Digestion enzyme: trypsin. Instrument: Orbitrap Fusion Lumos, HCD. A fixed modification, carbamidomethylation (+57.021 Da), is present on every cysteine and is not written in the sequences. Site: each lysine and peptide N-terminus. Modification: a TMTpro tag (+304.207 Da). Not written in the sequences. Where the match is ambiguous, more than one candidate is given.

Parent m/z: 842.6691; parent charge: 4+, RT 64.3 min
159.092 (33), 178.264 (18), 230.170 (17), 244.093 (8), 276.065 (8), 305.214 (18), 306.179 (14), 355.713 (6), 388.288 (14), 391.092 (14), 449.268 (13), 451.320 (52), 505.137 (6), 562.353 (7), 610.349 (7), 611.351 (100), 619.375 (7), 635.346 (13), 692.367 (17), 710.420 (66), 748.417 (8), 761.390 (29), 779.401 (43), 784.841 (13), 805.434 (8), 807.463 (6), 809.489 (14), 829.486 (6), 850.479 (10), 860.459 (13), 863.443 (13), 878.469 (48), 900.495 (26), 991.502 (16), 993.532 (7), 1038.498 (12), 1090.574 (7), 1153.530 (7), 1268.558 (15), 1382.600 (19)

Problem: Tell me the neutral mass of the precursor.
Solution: 3366.647 Da, where the mass equals 4 times (m/z − 1.00728).

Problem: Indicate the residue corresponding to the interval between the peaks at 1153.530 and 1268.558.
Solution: The gap amounts to 115.028; the matching residue is aspartate (D) at residue mass 115.027.

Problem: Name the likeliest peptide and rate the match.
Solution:
1. GSWGSVCDDNWGEKEDQVVCK (0.99)

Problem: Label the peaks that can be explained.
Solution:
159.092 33 immonium W
178.264 18 n/a
230.170 17 n/a
244.093 8 internal DQ
276.065 8 internal CD
305.214 18 cleaved tag
306.179 14 y2²⁺
355.713 6 y3²⁺
388.288 14 n/a
391.092 14 internal CDD
449.268 13 b2
451.320 52 y1
505.137 6 internal CDDN
562.353 7 internal EK
610.349 7 n/a
611.351 100 y2
619.375 7 internal GEK
635.346 13 b3
692.367 17 b4
710.420 66 y3
748.417 8 internal GEKE
761.390 29 b5-H2O
779.401 43 b5
784.841 13 n/a
805.434 8 internal KEDQ
807.463 6 y8²⁺
809.489 14 y4
829.486 6 n/a
850.479 10 a6
860.459 13 b6-H2O
863.443 13 n/a
878.469 48 b6
900.495 26 y10²⁺
991.502 16 n/a
993.532 7 y11²⁺
1038.498 12 b7
1090.574 7 n/a
1153.530 7 b8
1268.558 15 b9
1382.600 19 b10

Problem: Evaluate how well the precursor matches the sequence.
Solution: Since the calculated m/z is 842.6680, the error works out to +1.3 ppm.